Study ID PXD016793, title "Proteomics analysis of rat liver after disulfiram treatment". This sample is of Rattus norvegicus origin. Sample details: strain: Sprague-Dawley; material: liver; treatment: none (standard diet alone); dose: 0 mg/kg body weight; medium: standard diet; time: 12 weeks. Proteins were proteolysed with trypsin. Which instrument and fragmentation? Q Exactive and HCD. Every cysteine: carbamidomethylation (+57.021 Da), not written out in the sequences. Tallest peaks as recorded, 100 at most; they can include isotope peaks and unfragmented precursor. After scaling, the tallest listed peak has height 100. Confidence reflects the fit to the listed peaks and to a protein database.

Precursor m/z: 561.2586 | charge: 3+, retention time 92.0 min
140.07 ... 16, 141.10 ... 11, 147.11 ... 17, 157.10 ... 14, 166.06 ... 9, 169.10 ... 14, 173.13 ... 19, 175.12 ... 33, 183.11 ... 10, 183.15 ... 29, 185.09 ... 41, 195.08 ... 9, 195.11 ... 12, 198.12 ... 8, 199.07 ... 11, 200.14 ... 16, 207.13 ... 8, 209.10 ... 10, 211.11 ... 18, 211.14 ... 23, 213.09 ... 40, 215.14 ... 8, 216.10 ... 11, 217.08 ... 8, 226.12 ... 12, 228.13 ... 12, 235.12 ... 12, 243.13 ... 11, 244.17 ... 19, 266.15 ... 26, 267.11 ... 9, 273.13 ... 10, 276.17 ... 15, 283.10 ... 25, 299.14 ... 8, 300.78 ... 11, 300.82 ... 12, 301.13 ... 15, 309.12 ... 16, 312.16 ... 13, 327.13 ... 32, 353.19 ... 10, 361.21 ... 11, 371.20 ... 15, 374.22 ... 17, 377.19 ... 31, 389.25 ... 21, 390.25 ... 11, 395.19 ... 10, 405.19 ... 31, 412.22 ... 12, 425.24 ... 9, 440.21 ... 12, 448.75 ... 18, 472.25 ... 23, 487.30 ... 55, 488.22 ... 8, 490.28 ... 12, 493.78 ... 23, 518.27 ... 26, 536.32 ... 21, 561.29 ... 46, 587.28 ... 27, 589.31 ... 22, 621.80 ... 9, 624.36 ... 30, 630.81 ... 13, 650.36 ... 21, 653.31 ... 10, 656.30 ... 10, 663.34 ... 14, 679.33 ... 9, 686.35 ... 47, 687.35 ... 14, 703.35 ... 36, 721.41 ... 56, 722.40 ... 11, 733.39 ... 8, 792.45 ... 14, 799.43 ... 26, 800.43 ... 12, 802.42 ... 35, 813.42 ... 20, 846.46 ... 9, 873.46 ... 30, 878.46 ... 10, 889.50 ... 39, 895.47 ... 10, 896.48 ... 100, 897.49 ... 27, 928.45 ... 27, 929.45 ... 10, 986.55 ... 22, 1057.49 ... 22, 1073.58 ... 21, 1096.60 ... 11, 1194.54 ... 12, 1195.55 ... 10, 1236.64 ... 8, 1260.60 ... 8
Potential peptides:
* PDFQHEDYNFLTR | very high
Calculated mass: 1680.7532 Da
Explained intensity: 17%
Cleavages seen: 10 of 12
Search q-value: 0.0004
Protein: Peroxisomal acyl-coenzyme A oxidase 1 (Acox1, P07872)
Position in protein: 44-56
Organism: Rattus norvegicus
Residues the ladder does not order: P1-D2, F3-Q4
Annotation:
a2	185.09
b2	213.09
y1	175.12
y7	928.45
y8	1057.49
y5	650.36
y4	536.32
y3	389.25
y6	813.42
y2	276.17
y9	1194.54
y3 M+1	390.25
y7 M+1	929.45
y9 M+1	1195.55
b2-H2O	195.08
b4	488.22